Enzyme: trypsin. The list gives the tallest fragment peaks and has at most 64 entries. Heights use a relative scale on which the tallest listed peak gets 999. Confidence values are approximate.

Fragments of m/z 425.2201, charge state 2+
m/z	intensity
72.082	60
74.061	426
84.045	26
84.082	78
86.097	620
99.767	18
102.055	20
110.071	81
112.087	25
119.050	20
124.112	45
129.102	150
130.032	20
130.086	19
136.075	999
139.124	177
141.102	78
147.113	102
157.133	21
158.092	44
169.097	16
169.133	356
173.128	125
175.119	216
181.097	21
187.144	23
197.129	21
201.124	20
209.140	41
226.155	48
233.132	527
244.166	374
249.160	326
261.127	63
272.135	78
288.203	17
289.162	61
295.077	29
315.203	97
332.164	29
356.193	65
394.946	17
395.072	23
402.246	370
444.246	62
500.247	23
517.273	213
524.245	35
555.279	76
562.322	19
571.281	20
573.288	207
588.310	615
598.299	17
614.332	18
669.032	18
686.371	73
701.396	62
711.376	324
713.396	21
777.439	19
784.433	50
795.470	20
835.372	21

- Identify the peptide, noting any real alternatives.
  YLEEAPK, probability 0.99

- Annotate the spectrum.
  {"imm E-H2O": 84.045, "imm K-NH3": 84.082, "imm L/I": 86.097, "imm E": 102.055, "y1-H2O": 129.102, "y1-NH3": 130.086, "imm Y": 136.075, "y1": 147.113, "y2-H2O": 226.155, "y2": 244.166, "a2": 249.160, "y3": 315.203, "y4": 444.246, "y5-H2O": 555.279, "y5": 573.288, "y6": 686.371}
Likely interfering peptide: M(ox)IADINR, charge 2, m/z 424.72; its peaks: y1 175.119, b2 261.127, y2 289.162, b3 332.164, y3 402.246, y4 517.273, y5 588.310, y6 701.396